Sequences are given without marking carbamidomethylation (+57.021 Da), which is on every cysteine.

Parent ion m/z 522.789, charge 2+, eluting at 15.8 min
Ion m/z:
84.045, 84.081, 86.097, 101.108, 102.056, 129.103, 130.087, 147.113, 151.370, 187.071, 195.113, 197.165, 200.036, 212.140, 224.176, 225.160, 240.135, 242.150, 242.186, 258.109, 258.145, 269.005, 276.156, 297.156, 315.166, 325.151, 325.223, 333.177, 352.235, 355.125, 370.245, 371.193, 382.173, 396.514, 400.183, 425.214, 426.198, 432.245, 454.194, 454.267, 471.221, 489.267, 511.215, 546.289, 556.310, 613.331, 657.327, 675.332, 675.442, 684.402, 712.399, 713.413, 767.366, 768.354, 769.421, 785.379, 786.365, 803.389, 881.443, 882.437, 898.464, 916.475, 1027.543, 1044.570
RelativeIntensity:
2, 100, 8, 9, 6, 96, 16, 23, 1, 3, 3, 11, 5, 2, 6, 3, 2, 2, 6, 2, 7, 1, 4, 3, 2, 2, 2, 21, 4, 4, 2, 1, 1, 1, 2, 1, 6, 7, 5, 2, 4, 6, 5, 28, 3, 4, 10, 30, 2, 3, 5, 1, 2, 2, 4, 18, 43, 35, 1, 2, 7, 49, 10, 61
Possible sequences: {"KLQEGGVGEK": "confident"}
Calculated mass: 1043.5611 Da
Bonds covered: 9 of 9
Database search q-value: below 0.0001
Protein match: Polysaccharide biosynthesis protein (FUT82_03130, A0A0B7GR84)
Position in protein: 193-202
Peak annotations: imm(K-NH3) 84.081, y(1)-H2O 129.103, precursor 1044.570, y(9) 916.475, y(8)-NH3 786.365, y(8) 803.389, y(7) 675.332, y(6) 546.289, y(1) 147.113, y(3) 333.177, y(8)-H2O 785.379, y(1)-NH3 130.087, y(7)-H2O 657.327, a(1) 101.108, imm(L/I) 86.097, y(2)-H2O 258.145, b(9) 898.464, y(4) 432.245, imm(E) 102.056, b(2) 242.186, b(2)-H2O 224.176, y(5) 489.267, b(7) 712.399, b(8) 769.421, y(2) 276.156, b(6) 613.331, b(3)-H2O 352.235, b(5) 556.310, a(7) 684.402, int. EG 187.071, b(2)-NH3 225.160, y(3)-H2O 315.166, int. QE 258.109, int. LQ 242.150, b(3) 370.245, imm(E-H2O) 84.045, int. LQE 371.193, b(9)-NH3 881.443

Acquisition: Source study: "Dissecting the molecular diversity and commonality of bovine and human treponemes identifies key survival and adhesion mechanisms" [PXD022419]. Recorded for this sample: organism: Treponema phagedenis; material: cell pellet. Digestion protease: trypsin. The peptides were measured on Q Exactive.